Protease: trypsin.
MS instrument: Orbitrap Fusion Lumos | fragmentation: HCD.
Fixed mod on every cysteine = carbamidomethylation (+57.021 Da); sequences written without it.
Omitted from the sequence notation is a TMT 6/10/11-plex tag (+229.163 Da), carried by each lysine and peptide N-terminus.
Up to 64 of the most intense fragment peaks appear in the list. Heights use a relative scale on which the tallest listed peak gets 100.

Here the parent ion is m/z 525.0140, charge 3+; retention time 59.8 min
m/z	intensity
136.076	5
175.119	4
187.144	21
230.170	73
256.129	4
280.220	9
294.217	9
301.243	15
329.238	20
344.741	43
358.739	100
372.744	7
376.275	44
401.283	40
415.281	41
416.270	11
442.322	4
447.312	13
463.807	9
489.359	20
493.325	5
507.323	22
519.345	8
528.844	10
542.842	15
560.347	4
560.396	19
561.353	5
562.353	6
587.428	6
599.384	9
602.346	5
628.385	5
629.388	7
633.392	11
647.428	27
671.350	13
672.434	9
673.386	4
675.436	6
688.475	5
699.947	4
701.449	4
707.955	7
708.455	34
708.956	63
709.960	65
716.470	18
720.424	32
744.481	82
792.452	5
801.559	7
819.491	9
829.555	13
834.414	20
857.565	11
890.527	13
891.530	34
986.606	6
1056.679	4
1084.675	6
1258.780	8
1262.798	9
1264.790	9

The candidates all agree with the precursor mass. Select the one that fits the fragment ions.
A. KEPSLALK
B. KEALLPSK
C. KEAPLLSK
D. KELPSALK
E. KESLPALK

D, KELPSALK. Matched b and y ion counts: 13 for A, 8 for B, 8 for C, 19 for D and 13 for E.

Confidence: high, 99%
Peak labels: {"358.739": "b2 2+", "744.481": "y5", "230.170": "cleaved tag", "376.275": "y1", "415.281": "b3 2+", "647.428": "y4", "507.323": "b5 2+", "489.359": "y2", "560.396": "y3", "716.470": "b2", "542.842": "b6 2+", "829.555": "b3", "857.565": "y6", "463.807": "b4 2+", "599.384": "b7 2+", "294.217": "b1 2+", "372.744": "y5 2+", "801.559": "a3", "587.428": "b1", "1084.675": "b6", "986.606": "y7", "688.475": "a2", "1056.679": "a6", "256.129": "int PSA"}